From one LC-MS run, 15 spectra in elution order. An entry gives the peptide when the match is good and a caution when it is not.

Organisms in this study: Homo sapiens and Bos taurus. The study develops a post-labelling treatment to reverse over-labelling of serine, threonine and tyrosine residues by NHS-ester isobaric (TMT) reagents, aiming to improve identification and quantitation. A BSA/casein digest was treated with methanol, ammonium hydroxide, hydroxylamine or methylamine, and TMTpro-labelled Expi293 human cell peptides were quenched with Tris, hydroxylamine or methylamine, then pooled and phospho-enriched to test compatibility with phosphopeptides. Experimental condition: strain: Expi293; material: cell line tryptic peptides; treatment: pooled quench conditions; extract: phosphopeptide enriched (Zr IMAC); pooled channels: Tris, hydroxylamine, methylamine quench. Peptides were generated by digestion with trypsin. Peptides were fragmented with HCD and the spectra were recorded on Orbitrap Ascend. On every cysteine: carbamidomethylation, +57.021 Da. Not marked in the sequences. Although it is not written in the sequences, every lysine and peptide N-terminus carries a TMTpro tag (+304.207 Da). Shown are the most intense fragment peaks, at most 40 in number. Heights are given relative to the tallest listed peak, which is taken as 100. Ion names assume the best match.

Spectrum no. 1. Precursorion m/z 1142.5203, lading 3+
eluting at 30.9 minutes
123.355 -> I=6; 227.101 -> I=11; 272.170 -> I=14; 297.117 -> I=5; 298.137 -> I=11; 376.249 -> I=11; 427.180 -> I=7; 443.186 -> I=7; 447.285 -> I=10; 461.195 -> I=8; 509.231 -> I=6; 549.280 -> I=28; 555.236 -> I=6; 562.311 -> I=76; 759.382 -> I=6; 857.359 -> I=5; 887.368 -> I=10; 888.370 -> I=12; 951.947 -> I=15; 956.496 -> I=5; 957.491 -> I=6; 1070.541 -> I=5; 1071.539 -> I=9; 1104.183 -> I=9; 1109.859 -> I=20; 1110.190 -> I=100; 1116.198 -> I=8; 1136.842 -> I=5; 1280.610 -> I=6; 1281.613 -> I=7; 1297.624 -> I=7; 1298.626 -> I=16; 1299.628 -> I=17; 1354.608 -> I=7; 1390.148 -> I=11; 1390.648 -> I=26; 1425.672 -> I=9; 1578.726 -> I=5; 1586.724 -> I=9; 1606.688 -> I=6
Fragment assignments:
y2 +PR	272.170
y7	857.359
b2 +ED	549.280
b15(2+)	951.947
y7-H3PO4	759.382
y14-H3PO4	1425.672
y27-H3PO4(2+)	1390.148
precursor-H3PO4(3+)	1109.859
precursor-NH3(3+)	1136.842
y27-H3PO4(2+) M+1	1390.648
Ranking:
#1 EDPQARPLEGSSSEDSPPEGQAPPS[+79.9663]HSPR: 35%
#2 EDPQARPLEGSSSEDSPPEGQAPPSHS[+79.9663]PR: 25%
Positional isomers that this scan does not fully resolve.

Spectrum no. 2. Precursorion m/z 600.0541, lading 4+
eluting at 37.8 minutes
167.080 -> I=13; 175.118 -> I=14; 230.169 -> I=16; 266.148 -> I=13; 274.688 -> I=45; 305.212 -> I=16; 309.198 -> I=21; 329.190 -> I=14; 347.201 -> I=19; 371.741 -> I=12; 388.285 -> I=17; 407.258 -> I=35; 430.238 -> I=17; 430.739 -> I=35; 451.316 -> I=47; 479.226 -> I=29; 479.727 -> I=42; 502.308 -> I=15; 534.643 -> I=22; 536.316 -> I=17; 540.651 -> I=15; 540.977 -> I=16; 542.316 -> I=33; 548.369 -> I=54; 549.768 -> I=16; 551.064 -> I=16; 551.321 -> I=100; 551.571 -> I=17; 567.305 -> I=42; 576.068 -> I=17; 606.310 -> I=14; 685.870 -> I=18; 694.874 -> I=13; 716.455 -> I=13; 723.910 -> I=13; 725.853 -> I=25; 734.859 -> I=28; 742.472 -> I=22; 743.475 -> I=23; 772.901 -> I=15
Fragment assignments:
y1 +K	451.316
y2 +P	548.369
y2(2+)	274.688
b6(2+)	549.768
b7(2+) +I	606.310
y3-H3PO4(2+)	309.198
y4-H3PO4	716.455
y5-H3PO4(2+)	407.258
b10-H3PO4(2+)	694.874
b10-H2O(2+)	734.859
whole tag	305.212
Ranking:
#1 RRS[+79.9663]GEQITSSPVS[+79.9663]PK: 70%
#2 RRSGEQITSS[+79.9663]PVS[+79.9663]PK: 20%
Positional isomers that this scan does not fully resolve.

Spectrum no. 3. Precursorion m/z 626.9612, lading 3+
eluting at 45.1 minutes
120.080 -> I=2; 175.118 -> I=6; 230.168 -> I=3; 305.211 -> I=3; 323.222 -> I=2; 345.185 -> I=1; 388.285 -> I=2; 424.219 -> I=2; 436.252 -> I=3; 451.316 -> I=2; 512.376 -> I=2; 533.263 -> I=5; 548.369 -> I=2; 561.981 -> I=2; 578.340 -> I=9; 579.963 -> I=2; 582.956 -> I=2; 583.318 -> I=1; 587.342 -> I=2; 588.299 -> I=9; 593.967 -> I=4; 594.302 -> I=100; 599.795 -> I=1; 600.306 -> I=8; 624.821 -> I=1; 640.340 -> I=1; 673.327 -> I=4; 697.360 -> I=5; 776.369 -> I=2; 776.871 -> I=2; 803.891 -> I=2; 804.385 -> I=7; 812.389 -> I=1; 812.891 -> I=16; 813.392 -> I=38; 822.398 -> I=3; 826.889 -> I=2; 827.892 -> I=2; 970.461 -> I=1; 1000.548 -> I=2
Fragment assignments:
y1 +R	175.118
y5	533.263
y6(2+) +R	345.185
y8(2+) +AS	424.219
b1 +M	436.252
b2 +F	583.318
b3 +G	640.340
b4 +G	697.360
y13-H3PO4(2+)	599.795
y14-H3PO4(2+)	673.327
b10-H3PO4(2+)	624.821
b14-H3PO4(2+)	803.891
precursor-H3PO4(3+)	594.302
immonium F	120.080
whole tag	305.211
Ranking:
#1 MFGGPGT[+79.9663]ASRPSSSR: 70%
#2 MFGGPGTAS[+79.9663]RPSSSR: 25%
Positional isomers that this scan does not fully resolve.

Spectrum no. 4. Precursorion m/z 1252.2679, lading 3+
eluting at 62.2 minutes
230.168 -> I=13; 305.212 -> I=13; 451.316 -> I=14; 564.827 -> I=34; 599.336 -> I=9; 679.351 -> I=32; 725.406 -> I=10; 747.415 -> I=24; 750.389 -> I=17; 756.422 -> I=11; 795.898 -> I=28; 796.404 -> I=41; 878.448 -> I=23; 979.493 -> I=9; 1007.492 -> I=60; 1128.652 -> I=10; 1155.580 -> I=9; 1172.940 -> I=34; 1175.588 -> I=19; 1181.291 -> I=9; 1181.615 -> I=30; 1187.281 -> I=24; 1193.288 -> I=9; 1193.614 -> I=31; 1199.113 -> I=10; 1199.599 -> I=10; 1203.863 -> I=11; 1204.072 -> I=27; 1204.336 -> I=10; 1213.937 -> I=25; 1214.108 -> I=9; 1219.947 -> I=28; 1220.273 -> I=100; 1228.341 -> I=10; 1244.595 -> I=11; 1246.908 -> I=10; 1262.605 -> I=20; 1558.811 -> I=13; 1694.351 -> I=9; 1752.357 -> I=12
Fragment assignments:
y1 +K	451.316
y6	1128.652
y6(2+)	564.827
y10(2+)	795.898
b4	679.351
b5 +A	750.389
b6 +Q	878.448
b7 +E	1007.492
b9 +PA	1175.588
b10 +S	1262.605
y7-H3PO4(2+)	599.336
b10-H2O	1244.595
a7	979.493
whole tag	305.212
y10(2+) M+1	796.404
Ranking:
#1 TSADAQEPASPVVSPQQS[+79.9663]PPTS[+79.9663]PHTWRK: 50%
#2 TSADAQEPASPVVS[+79.9663]PQQSPPTS[+79.9663]PHTWRK: 35%
Positional isomers that this scan does not fully resolve.

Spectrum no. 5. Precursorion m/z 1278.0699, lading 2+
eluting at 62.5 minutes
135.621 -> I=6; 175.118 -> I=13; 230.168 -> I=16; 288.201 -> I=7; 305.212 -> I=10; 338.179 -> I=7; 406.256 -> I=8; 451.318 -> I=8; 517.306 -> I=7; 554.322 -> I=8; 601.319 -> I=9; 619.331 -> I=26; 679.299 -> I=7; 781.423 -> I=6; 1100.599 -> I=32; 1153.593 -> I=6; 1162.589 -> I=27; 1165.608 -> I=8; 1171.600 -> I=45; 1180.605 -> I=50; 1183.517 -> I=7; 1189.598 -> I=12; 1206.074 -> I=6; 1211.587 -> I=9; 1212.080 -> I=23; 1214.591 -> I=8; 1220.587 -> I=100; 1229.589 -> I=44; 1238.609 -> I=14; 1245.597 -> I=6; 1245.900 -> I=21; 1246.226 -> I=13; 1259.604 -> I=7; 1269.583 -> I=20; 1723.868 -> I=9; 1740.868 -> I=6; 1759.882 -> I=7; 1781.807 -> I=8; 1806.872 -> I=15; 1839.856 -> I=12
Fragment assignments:
y1 +R	175.118
y2 +L	288.201
y4 +TQ	517.306
y10	1100.599
b1 +T	406.256
y17-H3PO4	1740.868
b4-H3PO4	619.331
b9-H2O	1183.517
whole tag	305.212
Ranking:
#1 TGSS[+79.9663]PNSVSSS[+79.9663]PTNSAITQLR: 30%
#2 TGSS[+79.9663]PNSVS[+79.9663]SSPTNSAITQLR: 25%
#3 TGSS[+79.9663]PNS[+79.9663]VSSSPTNSAITQLR: 15%
Positional isomers that this scan does not fully resolve.

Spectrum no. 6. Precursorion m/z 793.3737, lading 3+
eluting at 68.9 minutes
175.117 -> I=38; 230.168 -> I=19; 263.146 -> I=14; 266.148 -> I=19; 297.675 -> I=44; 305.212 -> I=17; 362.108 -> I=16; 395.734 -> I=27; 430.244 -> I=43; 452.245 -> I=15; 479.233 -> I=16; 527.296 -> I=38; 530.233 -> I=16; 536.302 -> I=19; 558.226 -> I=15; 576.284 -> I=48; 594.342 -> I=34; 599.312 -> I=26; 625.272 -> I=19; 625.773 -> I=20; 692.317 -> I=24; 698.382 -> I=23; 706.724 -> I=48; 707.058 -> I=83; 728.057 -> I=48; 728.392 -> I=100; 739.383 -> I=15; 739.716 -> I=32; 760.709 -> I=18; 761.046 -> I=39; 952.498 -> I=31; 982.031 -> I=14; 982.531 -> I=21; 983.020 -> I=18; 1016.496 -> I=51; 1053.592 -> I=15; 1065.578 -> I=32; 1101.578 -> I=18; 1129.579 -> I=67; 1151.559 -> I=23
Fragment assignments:
y1 +R	175.117
y5	692.317
y10(2+)	625.272
b1 +M[+15.9949]	452.245
b2 +F	599.312
b3 +V	698.382
b7	1016.496
b8 +L	1129.579
y5-H3PO4	594.342
y5-H3PO4(2+)	297.675
y7-H3PO4(2+)	395.734
y8-H3PO4(2+)	479.233
y10-H3PO4	1151.559
y10-H3PO4(2+)	576.284
b7-CH4SO	952.498
b8-CH4SO	1065.578
a8	1101.578
precursor-H3PO4(3+)	760.709
int PPS[+79.9663]	362.108
int PPS[+79.9663]PV	558.226
whole tag	305.212
y10(2+) M+1	625.773
precursor-H3PO4(3+) M+1	761.046
Ranking:
#1 M[+15.9949]FVSSSGLPPS[+79.9663]PVPS[+79.9663]PRR: 99%
Mods: oxidation on M1, phosphorylation on S11 and phosphorylation on S15; Monoisotopic mass: 2377.1227 Da; Precursor mass error: -9.9 ppm; Bond coverage: 7 of 17; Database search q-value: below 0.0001

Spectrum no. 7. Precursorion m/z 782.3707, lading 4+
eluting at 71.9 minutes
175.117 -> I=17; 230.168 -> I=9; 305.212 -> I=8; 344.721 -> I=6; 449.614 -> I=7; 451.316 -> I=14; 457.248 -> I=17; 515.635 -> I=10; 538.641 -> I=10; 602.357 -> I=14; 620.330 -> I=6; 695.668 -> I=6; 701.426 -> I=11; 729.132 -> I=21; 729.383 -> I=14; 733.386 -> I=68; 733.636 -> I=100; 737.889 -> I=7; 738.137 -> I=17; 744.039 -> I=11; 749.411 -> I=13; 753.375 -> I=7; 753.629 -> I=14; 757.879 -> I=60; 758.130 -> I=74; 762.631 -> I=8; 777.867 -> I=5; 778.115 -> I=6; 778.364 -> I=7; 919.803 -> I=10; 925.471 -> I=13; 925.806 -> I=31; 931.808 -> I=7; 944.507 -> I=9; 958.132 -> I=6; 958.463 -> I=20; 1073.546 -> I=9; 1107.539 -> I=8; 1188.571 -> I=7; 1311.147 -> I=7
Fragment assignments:
y1 +R	175.117
y5	602.357
y6 +V	701.426
y8 +NE	944.507
y9 +E	1073.546
y10 +D	1188.571
b3(2+) +VQR	344.721
b6(3+) +PKE	449.614
precursor-H3PO4(4+)	757.879
precursor-H2O(4+)	777.867
precursor-NH3(4+)	778.115
whole tag	305.212
precursor-H3PO4(4+) M+1	758.130
precursor-NH3(4+) M+1	778.364
Ranking:
#1 VQRPKEES[+79.9663]S[+79.9663]EDENEVSNILR: 90%
Mods: phosphorylation on S8 and phosphorylation on S9; Monoisotopic mass: 3125.4928 Da; Precursor mass error: -12.5 ppm; Bond coverage: 8 of 19; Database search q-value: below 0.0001

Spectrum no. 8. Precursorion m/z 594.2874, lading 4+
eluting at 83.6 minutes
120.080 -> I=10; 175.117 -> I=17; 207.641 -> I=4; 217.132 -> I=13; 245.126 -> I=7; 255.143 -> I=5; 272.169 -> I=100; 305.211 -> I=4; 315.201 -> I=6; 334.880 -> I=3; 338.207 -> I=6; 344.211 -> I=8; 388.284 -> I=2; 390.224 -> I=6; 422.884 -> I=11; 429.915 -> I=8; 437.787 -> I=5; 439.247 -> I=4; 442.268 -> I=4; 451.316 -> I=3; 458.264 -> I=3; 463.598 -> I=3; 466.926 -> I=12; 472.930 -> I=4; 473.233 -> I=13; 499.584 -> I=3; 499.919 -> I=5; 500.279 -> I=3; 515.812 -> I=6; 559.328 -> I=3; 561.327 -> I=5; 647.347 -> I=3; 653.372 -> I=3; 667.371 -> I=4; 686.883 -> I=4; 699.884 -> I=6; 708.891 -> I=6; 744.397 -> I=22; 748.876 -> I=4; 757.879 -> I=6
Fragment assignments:
y1 +R	175.117
y2 +P	272.169
y4 +ID	500.279
y5 +F	647.347
y6 +P	744.397
b1 +H	442.268
b2(2+) +K	437.787
y2-NH3	255.143
b4-H3PO4(2+)	515.812
b5-H3PO4(2+)	559.328
int PF-CO	217.132
int PF	245.126
int PFID	473.233
immonium F	120.080
whole tag	305.211
Ranking:
#1 HKSS[+79.9663]SSFT[+79.9663]PFIDPR: 40%
#2 HKS[+79.9663]SSSFT[+79.9663]PFIDPR: 25%
#3 HKSS[+79.9663]SS[+79.9663]FTPFIDPR: 15%
#4 HKS[+79.9663]SSS[+79.9663]FTPFIDPR: 10%
Positional isomers that this scan does not fully resolve.

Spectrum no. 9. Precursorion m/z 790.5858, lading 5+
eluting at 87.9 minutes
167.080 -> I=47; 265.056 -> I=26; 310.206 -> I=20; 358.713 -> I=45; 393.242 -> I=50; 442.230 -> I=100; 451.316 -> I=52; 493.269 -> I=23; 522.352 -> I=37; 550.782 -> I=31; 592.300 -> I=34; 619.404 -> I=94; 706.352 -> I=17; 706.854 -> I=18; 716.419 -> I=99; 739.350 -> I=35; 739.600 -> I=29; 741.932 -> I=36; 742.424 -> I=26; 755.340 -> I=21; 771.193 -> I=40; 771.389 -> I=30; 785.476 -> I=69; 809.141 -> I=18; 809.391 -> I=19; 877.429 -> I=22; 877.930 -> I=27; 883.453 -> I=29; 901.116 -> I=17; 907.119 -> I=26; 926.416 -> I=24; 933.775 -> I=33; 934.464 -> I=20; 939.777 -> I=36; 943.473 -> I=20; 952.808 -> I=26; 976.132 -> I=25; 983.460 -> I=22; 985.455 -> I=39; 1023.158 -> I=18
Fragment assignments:
y1 +K	451.316
y2 +A	522.352
y3 +P	619.404
y3(2+)	310.206
y5 +PS[+79.9663]	883.453
y5(2+)	442.230
y14(2+)	943.473
b6(2+)	493.269
b7(2+) +D	550.782
b10(2+) +T[+79.9663]LD	755.340
b14(2+)	926.416
y5-H3PO4	785.476
y5-H3PO4(2+)	393.242
y14-H2O(2+)	934.464
b8-H3PO4(2+)	592.300
b10-H3PO4(2+)	706.352
b14-H3PO4(2+)	877.429
int PS[+79.9663]	265.056
b10-H3PO4(2+) M+1	706.854
b14-H3PO4(2+) M+1	877.930
Ranking:
#1 RPTPNDDT[+79.9663]LDEGVGLVHSNIATEHIPS[+79.9663]PAK: 90%
Mods: phosphorylation on T8 and phosphorylation on S27; Monoisotopic mass: 3947.9317 Da; Precursor mass error: -9.9 ppm; Bond coverage: 9 of 29; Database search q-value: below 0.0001

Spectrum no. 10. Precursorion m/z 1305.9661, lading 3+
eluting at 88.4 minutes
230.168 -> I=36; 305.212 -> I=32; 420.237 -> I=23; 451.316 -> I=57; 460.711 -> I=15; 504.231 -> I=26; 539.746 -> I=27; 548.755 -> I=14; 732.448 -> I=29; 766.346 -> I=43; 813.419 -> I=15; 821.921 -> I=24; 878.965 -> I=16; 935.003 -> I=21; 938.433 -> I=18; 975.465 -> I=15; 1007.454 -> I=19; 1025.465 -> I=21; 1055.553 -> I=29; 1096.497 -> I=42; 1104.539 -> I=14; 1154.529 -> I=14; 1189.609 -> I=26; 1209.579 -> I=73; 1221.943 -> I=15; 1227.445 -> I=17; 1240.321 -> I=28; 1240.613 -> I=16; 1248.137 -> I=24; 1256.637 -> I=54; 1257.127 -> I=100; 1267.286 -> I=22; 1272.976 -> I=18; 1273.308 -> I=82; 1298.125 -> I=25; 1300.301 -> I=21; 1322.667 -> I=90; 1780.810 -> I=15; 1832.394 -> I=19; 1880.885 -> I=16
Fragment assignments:
y1 +K	451.316
y14(2+)	1104.539
b1 +D	420.237
b5	766.346
b7 +TA	938.433
b8 +S	1025.465
b9 +A	1096.497
b10 +I	1209.579
b11 +I	1322.667
y14-H3PO4(2+)	1055.553
b8-H2O	1007.454
precursor-H3PO4(3+)	1273.308
precursor-NH3(3+)	1300.301
whole tag	305.212
Ranking:
#1 DSGSDTASAIIPSTTPSVDS[+79.9663]DDESVVKDK: 30%
#2 DSGSDTASAIIPSTTPSVDSDDES[+79.9663]VVKDK: 30%
#3 DSGSDTASAIIPSTTPS[+79.9663]VDSDDESVVKDK: 30%
Positional isomers that this scan does not fully resolve.

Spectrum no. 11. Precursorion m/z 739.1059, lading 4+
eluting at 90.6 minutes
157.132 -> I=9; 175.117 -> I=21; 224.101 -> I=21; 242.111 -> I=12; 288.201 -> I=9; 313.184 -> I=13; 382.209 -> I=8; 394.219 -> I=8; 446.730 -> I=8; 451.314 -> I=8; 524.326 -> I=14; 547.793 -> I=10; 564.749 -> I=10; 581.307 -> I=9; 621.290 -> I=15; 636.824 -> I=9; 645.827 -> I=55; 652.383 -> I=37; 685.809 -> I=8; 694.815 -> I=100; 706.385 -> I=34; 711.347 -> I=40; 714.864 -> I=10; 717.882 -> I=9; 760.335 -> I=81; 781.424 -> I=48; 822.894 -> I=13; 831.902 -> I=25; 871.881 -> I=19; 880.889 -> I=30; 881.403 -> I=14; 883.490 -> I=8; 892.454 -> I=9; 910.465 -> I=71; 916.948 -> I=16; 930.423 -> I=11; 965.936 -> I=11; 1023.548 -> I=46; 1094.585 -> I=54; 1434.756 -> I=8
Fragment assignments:
y1 +R	175.117
y2 +L	288.201
y4 +HV	524.326
y6 +GA	652.383
y7 +E	781.424
y8 +E	910.465
y9 +L	1023.548
y10 +A	1094.585
y10(2+)	547.793
y14	1434.756
y14(2+)	717.882
b9(2+)	694.815
b10(2+) +M	760.335
b13(2+) +PSG	880.889
b14(2+) +V	930.423
b15(2+) +A	965.936
y7-H2O(2+)	382.209
y8-H2O	892.454
y8-H2O(2+)	446.730
b4-H3PO4(2+)	394.219
b7-H2O(2+)	564.749
b8-H3PO4(2+)	581.307
b8-H2O(2+)	621.290
b9-H3PO4(2+)	645.827
b9-H2O(2+)	685.809
b10-H3PO4(2+)	711.347
b13-H3PO4(2+)	831.902
b13-H2O(2+)	871.881
b15-H3PO4(2+)	916.948
int PSG-H2O	224.101
int PSG	242.111
Ranking:
#1 RQES[+79.9663]SSSLEMPSGVALEEGAHVLR: 80%
#2 RQESS[+79.9663]SSLEMPSGVALEEGAHVLR: 10%
#3 RQESSS[+79.9663]SLEMPSGVALEEGAHVLR: 5%
Positional isomers that this scan does not fully resolve.

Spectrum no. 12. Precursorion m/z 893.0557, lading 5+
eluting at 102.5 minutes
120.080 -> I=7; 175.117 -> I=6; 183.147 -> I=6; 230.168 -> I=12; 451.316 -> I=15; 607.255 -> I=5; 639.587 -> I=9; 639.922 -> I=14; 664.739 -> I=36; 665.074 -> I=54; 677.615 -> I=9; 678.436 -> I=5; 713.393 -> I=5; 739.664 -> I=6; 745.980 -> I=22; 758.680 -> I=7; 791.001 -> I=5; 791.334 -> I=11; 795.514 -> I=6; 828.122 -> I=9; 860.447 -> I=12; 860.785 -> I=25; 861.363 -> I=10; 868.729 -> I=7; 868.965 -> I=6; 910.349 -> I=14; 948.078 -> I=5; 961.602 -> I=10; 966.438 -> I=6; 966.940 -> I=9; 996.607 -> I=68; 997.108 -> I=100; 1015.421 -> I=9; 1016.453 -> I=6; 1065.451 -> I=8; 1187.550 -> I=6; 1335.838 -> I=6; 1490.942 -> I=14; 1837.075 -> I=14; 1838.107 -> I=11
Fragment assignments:
y1 +R	175.117
y6	961.602
y8 +PK	1490.942
y8(2+)	745.980
y9(2+) +V	795.514
y12(2+) +ASF	948.078
y13(2+) +P	996.607
y13(3+)	664.739
b3 +RHD	713.393
b13(2+)	910.349
b14(3+) +P	639.587
b15(2+) +L	1015.421
b19(3+)	791.001
b13-H3PO4(2+)	861.363
b15-H3PO4(2+)	966.438
immonium F	120.080
b14(3+) M+1	639.922
y13(3+) M+1	665.074
b19(3+) M+1	791.334
b15-H3PO4(2+) M+1	966.940
y13(2+) M+1	997.108
Ranking:
#1 RHDS[+79.9663]SGSGHS[+79.9663]AFEPLVANGVPASFVPKPGSLKR: 20%
#2 RHDSS[+79.9663]GSGHS[+79.9663]AFEPLVANGVPASFVPKPGSLKR: 15%
#3 RHDS[+79.9663]SGS[+79.9663]GHSAFEPLVANGVPASFVPKPGSLKR: 15%
#4 RHDS[+79.9663]S[+79.9663]GSGHSAFEPLVANGVPASFVPKPGSLKR: 15%
Positional isomers that this scan does not fully resolve.

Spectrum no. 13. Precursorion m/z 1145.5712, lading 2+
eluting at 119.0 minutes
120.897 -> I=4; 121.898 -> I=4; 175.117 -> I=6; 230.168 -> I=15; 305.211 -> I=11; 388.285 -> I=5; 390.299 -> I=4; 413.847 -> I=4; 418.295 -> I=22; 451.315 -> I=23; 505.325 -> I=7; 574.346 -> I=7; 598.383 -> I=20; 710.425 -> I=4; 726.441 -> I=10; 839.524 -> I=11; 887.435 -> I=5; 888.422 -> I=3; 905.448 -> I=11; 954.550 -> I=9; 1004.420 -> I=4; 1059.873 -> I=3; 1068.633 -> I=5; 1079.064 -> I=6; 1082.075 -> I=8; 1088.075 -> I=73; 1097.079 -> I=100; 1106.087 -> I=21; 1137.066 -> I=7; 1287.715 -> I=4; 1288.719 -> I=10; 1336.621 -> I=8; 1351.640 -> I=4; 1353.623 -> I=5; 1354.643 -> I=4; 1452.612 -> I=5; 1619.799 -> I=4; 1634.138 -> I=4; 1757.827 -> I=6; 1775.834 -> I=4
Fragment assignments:
y1 +K	451.315
y2 +F	598.383
y3 +Q	726.441
y4 +L	839.524
y5 +D	954.550
y8 +GYI	1287.715
b1 +L	418.295
b2 +S	505.325
b3-H3PO4	574.346
b6-H3PO4	905.448
a1	390.299
precursor-NH3(2+)	1137.066
whole tag	305.211
Ranking:
#1 LSS[+79.9663]TDDGYIDLQFK: 80%
#2 LSST[+79.9663]DDGYIDLQFK: 20%
Positional isomers that this scan does not fully resolve.

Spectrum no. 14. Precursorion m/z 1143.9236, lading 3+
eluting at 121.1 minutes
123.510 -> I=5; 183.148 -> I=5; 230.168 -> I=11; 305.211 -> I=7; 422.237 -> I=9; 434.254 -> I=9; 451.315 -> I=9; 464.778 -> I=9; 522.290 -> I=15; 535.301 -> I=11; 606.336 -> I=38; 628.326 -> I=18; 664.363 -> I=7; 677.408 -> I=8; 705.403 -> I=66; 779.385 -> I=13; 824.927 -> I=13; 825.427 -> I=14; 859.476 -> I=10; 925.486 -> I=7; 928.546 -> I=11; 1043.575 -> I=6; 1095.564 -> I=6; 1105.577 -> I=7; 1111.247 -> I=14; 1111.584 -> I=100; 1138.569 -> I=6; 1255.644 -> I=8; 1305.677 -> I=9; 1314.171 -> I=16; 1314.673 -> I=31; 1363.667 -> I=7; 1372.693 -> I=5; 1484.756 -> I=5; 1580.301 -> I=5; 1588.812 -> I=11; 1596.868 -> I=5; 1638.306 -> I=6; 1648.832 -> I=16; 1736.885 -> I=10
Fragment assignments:
y5	928.546
y5(2+)	464.778
y6 +D	1043.575
y6(2+)	522.290
y8 +PD	1255.644
y8(2+)	628.326
b1 +E	434.254
b2 +T	535.301
b3 +A	606.336
b4 +V	705.403
b6 +PG	859.476
b13	1596.868
y12-H3PO4	1648.832
y12-H3PO4(2+)	824.927
y22-H3PO4(2+)	1314.171
a4	677.408
precursor-H3PO4(3+)	1111.247
int PGPLG	422.237
whole tag	305.211
y12-H3PO4(2+) M+1	825.427
y22-H3PO4(2+) M+1	1314.673
Ranking:
#1 ETAVPGPLGIEDISPNLS[+79.9663]PDDKSFSR: 90%
Mods: phosphorylation on S18; Monoisotopic mass: 3428.7362 Da; Precursor mass error: +3.7 ppm; Bond coverage: 9 of 25

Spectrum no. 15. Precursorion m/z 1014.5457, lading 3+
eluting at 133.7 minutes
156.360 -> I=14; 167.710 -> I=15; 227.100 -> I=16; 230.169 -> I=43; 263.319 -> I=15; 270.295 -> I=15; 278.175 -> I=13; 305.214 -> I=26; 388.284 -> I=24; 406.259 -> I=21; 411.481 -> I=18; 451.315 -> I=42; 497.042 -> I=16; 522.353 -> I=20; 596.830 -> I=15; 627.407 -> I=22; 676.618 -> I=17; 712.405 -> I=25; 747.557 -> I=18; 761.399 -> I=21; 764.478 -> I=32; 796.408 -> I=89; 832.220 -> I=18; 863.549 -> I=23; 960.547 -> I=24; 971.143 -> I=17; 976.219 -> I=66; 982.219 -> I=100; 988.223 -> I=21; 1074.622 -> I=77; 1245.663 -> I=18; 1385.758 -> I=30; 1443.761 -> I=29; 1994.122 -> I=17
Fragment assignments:
y1 +K	451.315
y2 +A	522.353
y4 +EL	764.478
y5 +V	863.549
y14(2+)	1074.622
b1 +T	406.259
b5-H3PO4	796.408
int PPK	627.407
whole tag	305.214
Ranking:
#1 TFSSS[+79.9663]PPKPGDIFEVELAK: 75%
#2 TFSS[+79.9663]SPPKPGDIFEVELAK: 10%
#3 TFS[+79.9663]SSPPKPGDIFEVELAK: 5%
Positional isomers that this scan does not fully resolve.